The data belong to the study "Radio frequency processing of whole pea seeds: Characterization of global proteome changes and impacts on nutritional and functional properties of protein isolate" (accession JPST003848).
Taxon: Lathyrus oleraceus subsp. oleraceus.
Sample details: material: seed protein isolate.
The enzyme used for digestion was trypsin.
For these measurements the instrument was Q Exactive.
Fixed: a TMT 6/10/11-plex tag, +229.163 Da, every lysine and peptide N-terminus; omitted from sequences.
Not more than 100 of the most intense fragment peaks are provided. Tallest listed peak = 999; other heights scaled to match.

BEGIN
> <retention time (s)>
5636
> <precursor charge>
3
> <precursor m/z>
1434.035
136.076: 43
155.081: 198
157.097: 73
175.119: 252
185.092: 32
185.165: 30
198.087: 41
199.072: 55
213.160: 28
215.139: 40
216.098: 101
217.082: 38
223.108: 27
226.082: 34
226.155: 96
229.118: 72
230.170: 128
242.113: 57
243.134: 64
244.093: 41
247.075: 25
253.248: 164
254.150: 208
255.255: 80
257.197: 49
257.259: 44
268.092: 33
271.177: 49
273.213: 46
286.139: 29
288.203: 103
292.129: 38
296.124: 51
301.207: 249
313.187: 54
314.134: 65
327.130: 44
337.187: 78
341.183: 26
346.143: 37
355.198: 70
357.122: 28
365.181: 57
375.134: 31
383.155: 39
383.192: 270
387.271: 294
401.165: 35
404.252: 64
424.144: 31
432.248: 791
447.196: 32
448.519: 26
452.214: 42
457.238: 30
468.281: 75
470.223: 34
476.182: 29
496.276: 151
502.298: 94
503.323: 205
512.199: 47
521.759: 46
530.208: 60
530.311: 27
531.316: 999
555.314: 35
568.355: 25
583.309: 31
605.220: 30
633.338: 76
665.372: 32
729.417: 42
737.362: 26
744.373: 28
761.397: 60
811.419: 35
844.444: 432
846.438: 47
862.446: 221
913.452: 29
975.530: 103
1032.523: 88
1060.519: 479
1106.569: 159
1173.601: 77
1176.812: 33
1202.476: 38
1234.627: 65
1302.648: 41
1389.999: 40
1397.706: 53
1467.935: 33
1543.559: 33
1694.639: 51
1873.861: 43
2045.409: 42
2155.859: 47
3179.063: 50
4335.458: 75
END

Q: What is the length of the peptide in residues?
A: Its length is 37 residues.

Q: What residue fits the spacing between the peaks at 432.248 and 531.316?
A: The difference is 99.068, which corresponds to valine (V), residue mass 99.068.

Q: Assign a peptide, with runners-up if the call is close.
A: AMVPTDSEIENTNISPGVELVESSSSYQMLTQMDVLR
Match probability: 0.99

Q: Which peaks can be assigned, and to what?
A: b3 (531.316), b2 (432.248), b8 (1060.519), b6 (844.444), y3 (387.271), int(PGVE) (383.192), y1 (175.119), b1 (301.207), y7 (862.446), int(PGV) (254.150), a3 (503.323), int(PG) (155.081), y9 (1106.569), int(PGVEL) (496.276), cleaved tag (230.170), y8 (975.530), y2 (288.203), int(NT) (216.098), y4 (502.298), a8 (1032.523), b9 (1173.601), y5 (633.338), int(GV) (157.097), int(VE) (229.118), int(ISPG) (355.198), int(PTD) (314.134), y10 (1234.627), a2 (404.252), int(EI) (243.134), int(PTDSE) (530.208), y6 (761.397), int(SPG) (242.113), int(TD-H2O) (199.072), int(PTD-H2O) (296.124), y2-NH3 (271.177), a1 (273.213), imm. Y (136.076), b5 (729.417), int(NT-H2O) (198.087), int(EN) (244.093), b10 (1302.648), int(LT) (215.139), int(TD) (217.082), int(YQ) (292.129), int(MDV) (346.143), int(PTDS) (401.165), int(EN-H2O) (226.082), int(SP) (185.092), int(QMD) (375.134), int(LV-CO) (185.165), int(GVE) (286.139), int(TQMD) (476.182), y6-NH3 (744.373), int(LV) (213.160), int(SPGV) (341.183), int(MD) (247.075)

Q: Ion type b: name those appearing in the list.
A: b1, b2, b3, b5, b6, b8, b9 and b10.

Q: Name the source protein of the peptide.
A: CBS domain-containing protein (KIW84_058323, A0A9D4X4N2, Pisum sativum), residues 165 to 201.